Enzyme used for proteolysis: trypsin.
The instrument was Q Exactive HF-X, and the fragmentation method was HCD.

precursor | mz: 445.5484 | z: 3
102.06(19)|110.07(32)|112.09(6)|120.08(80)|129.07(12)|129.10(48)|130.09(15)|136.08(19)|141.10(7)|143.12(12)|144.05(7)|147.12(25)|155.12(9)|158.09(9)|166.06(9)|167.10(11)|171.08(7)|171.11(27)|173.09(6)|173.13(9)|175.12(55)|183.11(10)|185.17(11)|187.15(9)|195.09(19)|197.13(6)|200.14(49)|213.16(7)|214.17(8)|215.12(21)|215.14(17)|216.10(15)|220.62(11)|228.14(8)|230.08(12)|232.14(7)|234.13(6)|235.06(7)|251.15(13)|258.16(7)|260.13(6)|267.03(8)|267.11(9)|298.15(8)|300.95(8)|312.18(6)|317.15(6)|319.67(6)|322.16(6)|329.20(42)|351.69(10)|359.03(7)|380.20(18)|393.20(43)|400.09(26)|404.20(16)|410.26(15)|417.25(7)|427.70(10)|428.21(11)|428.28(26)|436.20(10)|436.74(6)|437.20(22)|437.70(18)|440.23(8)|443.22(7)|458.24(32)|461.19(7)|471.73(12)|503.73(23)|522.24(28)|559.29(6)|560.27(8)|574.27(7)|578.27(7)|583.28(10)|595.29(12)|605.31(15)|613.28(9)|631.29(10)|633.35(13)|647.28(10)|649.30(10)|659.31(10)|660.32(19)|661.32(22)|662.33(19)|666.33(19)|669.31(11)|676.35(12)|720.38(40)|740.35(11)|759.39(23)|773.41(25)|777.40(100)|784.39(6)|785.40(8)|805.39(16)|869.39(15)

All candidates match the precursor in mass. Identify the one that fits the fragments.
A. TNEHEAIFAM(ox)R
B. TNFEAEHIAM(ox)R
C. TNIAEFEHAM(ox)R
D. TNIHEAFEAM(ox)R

D, peptide TNIHEAFEAM(ox)R. For the b and y ions, the match counts are 6 for A, 6 for B, 7 for C and 14 for D.

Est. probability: 99%
Identified fragments: 175.12 [y1] | 322.16 [y2] | 393.20 [y3] | 522.24 [y4] | 669.31 [y5] | 740.35 [y6] | 869.39 [y7] | 503.73 [y8++] | 560.27 [y9++] | 216.10 [b2] | 595.29 [b5] | 298.15 [b5++] | 666.33 [b6] | 471.73 [b8++] | 158.09 [y1-NH3] | 329.20 [y3-CH4SO] | 458.24 [y4-CH4SO] | 605.31 [y5-CH4SO] | 676.35 [y6-CH4SO] | 805.39 [y7-CH4SO] | 578.27 [b5-NH3] | 649.30 [b6-NH3] | 380.20 [internal IHE] | 102.06 [imm. E] | 110.07 [imm. H] | 112.09 [imm. R-NH3] | 120.08 [imm. F]